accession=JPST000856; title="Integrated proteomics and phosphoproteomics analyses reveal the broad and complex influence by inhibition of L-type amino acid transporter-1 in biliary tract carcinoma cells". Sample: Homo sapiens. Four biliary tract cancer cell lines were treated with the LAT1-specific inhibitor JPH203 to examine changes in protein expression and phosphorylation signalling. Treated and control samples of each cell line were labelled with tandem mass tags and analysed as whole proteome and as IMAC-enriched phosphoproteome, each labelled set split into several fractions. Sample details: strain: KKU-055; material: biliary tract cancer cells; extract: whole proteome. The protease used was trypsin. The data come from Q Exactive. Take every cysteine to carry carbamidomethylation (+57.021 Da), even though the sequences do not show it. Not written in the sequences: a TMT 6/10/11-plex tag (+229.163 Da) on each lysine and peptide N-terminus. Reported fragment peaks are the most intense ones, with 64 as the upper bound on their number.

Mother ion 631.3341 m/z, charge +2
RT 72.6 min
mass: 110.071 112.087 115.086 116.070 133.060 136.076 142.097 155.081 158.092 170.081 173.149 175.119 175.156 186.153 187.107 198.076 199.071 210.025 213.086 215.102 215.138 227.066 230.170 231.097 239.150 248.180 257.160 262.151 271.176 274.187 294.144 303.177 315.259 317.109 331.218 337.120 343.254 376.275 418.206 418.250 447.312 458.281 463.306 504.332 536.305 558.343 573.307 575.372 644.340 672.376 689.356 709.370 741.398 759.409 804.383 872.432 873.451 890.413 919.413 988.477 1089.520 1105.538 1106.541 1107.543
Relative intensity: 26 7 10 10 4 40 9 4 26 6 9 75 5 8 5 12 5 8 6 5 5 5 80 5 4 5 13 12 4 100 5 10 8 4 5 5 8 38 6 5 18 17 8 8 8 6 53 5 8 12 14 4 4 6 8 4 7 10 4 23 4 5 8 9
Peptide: LDDVSNDVR
Estimated probability: 0.99
Next best: none close
Modifications: only the fixed ones
Chemical formula: C49[13C]4H89N14[15N]O20
Theoretical neutral mass: 1260.6513 Da
Bond coverage: 8 of 8
Organism: Homo sapiens
Measured neutral mass: 1260.654 Da
Annotation: {"274.187": "y2", "230.170": "cleaved tag", "175.119": "y1", "573.307": "b3", "158.092": "y1-NH3", "988.477": "b7", "458.281": "b2", "689.356": "y6", "257.160": "y2-NH3", "672.376": "b4", "804.383": "y7", "315.259": "a1", "343.254": "b1", "112.087": "immonium R-NH3", "873.451": "b6", "759.409": "b5", "187.107": "internal VS", "215.102": "internal DV", "741.398": "b5-H2O", "317.109": "internal SND", "919.413": "y8"}